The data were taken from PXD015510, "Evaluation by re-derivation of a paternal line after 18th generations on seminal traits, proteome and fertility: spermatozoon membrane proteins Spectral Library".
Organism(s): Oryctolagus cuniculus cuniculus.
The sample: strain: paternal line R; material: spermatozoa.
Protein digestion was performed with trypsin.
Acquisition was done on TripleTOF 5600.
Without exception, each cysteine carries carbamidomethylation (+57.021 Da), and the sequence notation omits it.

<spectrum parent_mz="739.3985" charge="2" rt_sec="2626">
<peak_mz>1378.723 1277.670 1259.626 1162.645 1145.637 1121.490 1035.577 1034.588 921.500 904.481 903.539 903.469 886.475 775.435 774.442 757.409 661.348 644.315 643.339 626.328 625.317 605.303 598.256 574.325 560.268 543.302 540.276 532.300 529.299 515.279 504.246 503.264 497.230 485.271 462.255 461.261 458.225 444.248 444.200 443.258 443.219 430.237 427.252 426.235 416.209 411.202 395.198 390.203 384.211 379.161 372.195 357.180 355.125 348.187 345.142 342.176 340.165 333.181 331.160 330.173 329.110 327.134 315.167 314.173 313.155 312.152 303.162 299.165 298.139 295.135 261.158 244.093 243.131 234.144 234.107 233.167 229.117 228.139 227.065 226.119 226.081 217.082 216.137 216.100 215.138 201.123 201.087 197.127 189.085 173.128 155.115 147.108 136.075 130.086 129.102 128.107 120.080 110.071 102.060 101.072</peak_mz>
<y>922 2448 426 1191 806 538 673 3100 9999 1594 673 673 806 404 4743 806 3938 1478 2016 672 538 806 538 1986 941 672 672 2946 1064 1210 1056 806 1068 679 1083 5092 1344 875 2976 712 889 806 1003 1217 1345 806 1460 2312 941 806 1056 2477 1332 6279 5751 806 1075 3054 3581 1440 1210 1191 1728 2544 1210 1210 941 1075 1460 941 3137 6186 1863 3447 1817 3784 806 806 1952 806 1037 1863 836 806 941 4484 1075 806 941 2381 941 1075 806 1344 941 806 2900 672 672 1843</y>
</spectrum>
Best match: VTDQIFLEALNSK, probability 0.99
Modified residues: none | Molecular formula: C66H108N16O22 | Theoretical neutral mass: 1476.7824 Da | Precursor mass error: +0.0 ppm | Intensity explained: 59% | Bond coverage: 9 of 12 | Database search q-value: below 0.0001 | Protein: Unconventional myosin-Id (MYO1D, G1SVB5) | Neutral mass: 1476.782 Da | Order taken from the database: E8-L10, S12-K13
Matched peaks: 234.144 (y2), 348.187 (y3), 661.348 (y6), 774.442 (y7), 921.500 (y8), 461.261 (y8^2), 1034.588 (y9), 1162.645 (y10), 1277.670 (y11), 1378.723 (y12), 201.123 (b2), 129.102 (y1-H2O), 130.086 (y1-NH3), 216.137 (y2-H2O), 330.173 (y3-H2O), 331.160 (y3-NH3), 443.258 (y4-H2O), 444.248 (y4-NH3), 515.279 (y5-NH3), 643.339 (y6-H2O), 644.315 (y6-NH3), 757.409 (y7-NH3), 904.481 (y8-NH3), 298.139 (b3-H2O), 173.128 (a2), 189.085 (internal TD-CO), 201.087 (internal EA), 217.082 (internal TD), 244.093 (internal DQ), 261.158 (internal IF), 314.173 (internal LEA), 315.167 (internal LNS), 345.142 (internal TDQ), 390.203 (internal FLE), 427.252 (internal LEAL), 458.225 (internal TDQI), 504.246 (internal DQIF), 101.072 (Q immonium), 120.080 (F immonium)